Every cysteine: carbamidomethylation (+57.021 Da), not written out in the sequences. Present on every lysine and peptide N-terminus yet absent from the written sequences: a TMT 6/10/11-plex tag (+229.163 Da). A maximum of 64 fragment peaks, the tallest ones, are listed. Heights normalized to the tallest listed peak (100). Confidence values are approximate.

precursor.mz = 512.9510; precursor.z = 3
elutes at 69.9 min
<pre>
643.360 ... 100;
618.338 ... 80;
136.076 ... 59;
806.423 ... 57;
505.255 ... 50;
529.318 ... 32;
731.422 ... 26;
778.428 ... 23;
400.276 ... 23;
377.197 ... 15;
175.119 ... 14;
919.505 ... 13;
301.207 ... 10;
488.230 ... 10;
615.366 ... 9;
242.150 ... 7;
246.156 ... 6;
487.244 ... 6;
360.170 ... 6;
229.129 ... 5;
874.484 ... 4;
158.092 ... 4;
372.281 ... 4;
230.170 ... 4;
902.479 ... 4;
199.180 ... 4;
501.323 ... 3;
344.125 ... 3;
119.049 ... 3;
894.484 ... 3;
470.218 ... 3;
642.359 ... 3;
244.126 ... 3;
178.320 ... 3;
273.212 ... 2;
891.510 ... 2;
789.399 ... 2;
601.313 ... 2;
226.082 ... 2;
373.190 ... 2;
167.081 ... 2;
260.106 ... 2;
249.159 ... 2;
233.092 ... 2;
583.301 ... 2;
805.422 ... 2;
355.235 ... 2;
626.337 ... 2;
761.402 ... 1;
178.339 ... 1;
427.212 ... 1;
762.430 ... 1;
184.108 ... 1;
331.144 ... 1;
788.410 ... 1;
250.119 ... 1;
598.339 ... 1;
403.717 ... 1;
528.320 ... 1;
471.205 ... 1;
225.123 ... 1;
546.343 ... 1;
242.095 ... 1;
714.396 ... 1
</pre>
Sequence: AVENYLIQMAR [99%]
Mods: only the fixed ones; Molecular formula: C65[13C]4H114N17[15N]O19S; Monoisotopic mass: 1535.8333 Da; Share of listed intensity explained: 92%; Bonds covered: 10 of 10; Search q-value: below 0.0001; Source protein: Programmed cell death protein 5 (PDCD5, O14737); Location: 69-79; Order not fixed by the main ion series: none
Peak labels: 643.36 b(4)+ | 618.34 y(5)+ | 136.08 Imm-Y | 806.42 b(5)+ | 505.26 y(4)+ | 529.32 b(3)+ | 731.42 y(6)+ | 778.43 a(5)+ | 400.28 b(2)+ | 377.20 y(3)+ | 175.12 y(1)+ | 919.51 b(6)+ | 301.21 b(1)+ | 488.23 y(4)-NH3+ | 615.37 a(4)+ | 242.15 IQ internal | 246.16 y(2)+ | 487.24 y(4)-H2O+ | 360.17 y(3)-NH3+ | 229.13 y(2)-NH3+ | 158.09 y(1)-NH3+ | 372.28 a(2)+ | 230.17 intact tag | 902.48 b(6)-NH3+ | 501.32 a(3)+ | 894.48 y(7)+ | 273.21 a(1)+ | 891.51 a(6)+ | 789.40 b(5)-NH3+ | 601.31 y(5)-NH3+ | 373.19 IQM internal | 260.11 QM internal | 355.24 LIQ internal | 626.34 b(4)-NH3+ | 331.14 QMA internal | 788.41 b(5)-H2O+ | 714.40 y(6)-NH3+

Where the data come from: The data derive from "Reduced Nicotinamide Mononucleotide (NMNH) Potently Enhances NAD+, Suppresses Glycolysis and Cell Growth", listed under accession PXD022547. The sample comes from Homo sapiens. The sample: material: cultured cells. The peptides come from proteins digested with trypsin. Which instrument and fragmentation? Orbitrap Fusion Lumos and HCD.